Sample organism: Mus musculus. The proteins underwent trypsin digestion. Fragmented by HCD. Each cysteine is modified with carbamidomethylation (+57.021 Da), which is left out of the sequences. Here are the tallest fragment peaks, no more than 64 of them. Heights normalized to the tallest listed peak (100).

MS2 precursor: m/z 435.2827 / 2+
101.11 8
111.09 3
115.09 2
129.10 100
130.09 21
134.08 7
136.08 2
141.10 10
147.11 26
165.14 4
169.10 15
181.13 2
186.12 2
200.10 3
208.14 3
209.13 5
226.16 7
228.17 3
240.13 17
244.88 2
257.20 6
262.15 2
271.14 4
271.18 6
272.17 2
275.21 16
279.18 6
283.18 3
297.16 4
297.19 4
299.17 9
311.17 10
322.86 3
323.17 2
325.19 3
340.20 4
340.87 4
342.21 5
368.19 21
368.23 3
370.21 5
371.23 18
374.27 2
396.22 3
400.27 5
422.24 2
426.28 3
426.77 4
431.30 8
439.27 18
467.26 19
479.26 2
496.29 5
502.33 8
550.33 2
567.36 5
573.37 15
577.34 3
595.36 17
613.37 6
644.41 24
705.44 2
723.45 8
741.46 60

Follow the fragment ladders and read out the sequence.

Precursor m/z 435.2827 at 2+ works out to 868.551 Da neutral mass.

From a start of water plus a proton (19.018), the y ions read from the C-terminal end:
y1 147.11: +128.09 = K
y2 275.21: +128.10 = K
y3 374.27: +99.06 = V
y4 431.30: +57.03 = G
y5 502.33: +71.03 = A
y6 573.37: +71.04 = A
y7 644.41: +71.04 = A
y8 741.46: +97.05 = P
The gap from the last y ion to the whole peptide (MH+) is 128.10, which corresponds to K

b ions: N-terminus first, starting mass one proton (1.007):
b2 226.16: +225.15 = a gap (could be K + P, in either order)
b3 297.19: +71.03 = A
b4 368.23: +71.04 = A
b5 439.27: +71.04 = A
b6 496.29: +57.02 = G
b7 595.36: +99.07 = V
b8 723.45: +128.09 = K
Delta (MH+ - H2O - last b): 128.10 = K

With a calculated mass of 868.549 Da, KPAAAGVKK is the matched peptide.

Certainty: very high, 99%
Assigned peaks: a1 at 101.11; y1-H2O at 129.10; y1-NH3 at 130.09; internal-PA-CO at 141.10; y1 at 147.11; internal-PA at 169.10; internal-AAG at 200.10; b2-H2O at 208.14; b2-NH3 at 209.13; b2 at 226.16; internal-VK at 228.17; b6-NH3++ at 240.13; y2-H2O at 257.20; internal-AAAG at 271.14; y2 at 275.21; b3-H2O at 279.18; b3 at 297.19; internal-AAGV at 299.17; internal-PAAA at 311.17; internal-PAAAG at 368.19; b4 at 368.23; y8++ at 371.23; y3 at 374.27; b5-NH3 at 422.24; prec-H2O++ at 426.28; prec-NH3++ at 426.77; y4 at 431.30; b5 at 439.27; internal-PAAAGV at 467.26; b6-NH3 at 479.26; b6 at 496.29; y5 at 502.33; a7 at 567.36; y6 at 573.37; b7-H2O at 577.34; b7 at 595.36; y7 at 644.41; b8-H2O at 705.44; b8 at 723.45; y8 at 741.46